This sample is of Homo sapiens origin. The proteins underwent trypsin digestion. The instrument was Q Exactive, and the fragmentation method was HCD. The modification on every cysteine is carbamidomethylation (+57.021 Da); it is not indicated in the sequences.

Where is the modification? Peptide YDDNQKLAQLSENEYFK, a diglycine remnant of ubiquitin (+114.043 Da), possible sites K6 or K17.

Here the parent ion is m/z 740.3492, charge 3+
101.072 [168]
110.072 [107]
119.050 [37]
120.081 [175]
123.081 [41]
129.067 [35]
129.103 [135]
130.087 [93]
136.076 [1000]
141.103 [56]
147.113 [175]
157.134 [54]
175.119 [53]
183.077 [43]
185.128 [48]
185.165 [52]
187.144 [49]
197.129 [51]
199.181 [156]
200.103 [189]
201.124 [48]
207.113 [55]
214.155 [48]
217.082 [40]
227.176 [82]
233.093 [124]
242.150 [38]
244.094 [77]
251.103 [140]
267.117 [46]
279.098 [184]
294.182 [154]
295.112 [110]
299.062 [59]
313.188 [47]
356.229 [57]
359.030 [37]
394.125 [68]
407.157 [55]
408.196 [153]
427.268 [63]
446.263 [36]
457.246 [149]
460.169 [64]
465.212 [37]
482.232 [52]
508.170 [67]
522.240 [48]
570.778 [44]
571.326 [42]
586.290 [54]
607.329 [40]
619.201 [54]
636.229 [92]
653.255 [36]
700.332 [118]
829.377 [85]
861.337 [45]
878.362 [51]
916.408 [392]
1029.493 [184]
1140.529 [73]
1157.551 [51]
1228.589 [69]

Looking at y_1 at 147.113, y_7 at 916.408 and y_8 at 1029.493, the match is with K6, not with K17. Site: K6. Peptide: YDDNQK[GG]LAQLSENEYFK.

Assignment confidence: high
Assigned peaks:
136.076: Y immonium
916.408: y_7
200.103: int. AQ
1029.493: y_8
279.098: b_2
147.113: y_1
120.081: F immonium
101.072: Q immonium
294.182: y_2
457.246: y_3
251.103: a_2
129.103: y_1-H2O
700.332: y_5
130.087: y_1-NH3
636.229: b_5
829.377: y_6
244.094: int. EN
1140.529: y_9-NH3
1228.589: y_10
394.125: b_3
508.170: b_4
460.169: int. SENE
427.268: int. K[GG]LA
356.229: int. K[GG]L
407.157: int. NEY
586.290: y_4
619.201: b_5-NH3
157.134: int. LA-CO
878.362: b_6
1157.551: y_9
214.155: int. QL-CO
185.128: int. LA
201.124: int. LS
313.188: int. LAQ
861.337: b_6-NH3
217.082: int. SE
242.150: int. QL